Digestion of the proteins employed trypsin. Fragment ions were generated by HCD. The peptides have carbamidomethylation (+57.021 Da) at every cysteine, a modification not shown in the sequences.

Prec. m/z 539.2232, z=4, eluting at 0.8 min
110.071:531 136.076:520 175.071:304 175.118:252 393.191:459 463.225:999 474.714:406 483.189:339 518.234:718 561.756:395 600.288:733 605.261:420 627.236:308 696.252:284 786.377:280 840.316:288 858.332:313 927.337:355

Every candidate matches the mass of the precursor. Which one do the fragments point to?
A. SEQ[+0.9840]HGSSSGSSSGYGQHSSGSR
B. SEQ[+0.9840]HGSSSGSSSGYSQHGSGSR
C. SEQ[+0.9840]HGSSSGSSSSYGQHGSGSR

The answer is C, SEQ[+0.9840]HGSSSGSSSSYGQHGSGSR. Matched b and y ions: 7 for A, 9 for B and 11 for C.

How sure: 90%
Fragment matches:
* 175.118 = y1
* 463.225 = y5
* 600.288 = y6
* 393.191 = y8++
* 474.714 = y9++
* 518.234 = y10++
* 561.756 = y11++
* 605.261 = y12++
* 483.189 = b4
* 627.236 = b6
* 858.332 = b9
* 696.252 = b7-H2O
* 840.316 = b9-H2O
* 927.337 = b10-H2O
* 175.071 = internal SS
* 110.071 = imm. H
* 136.076 = imm. Y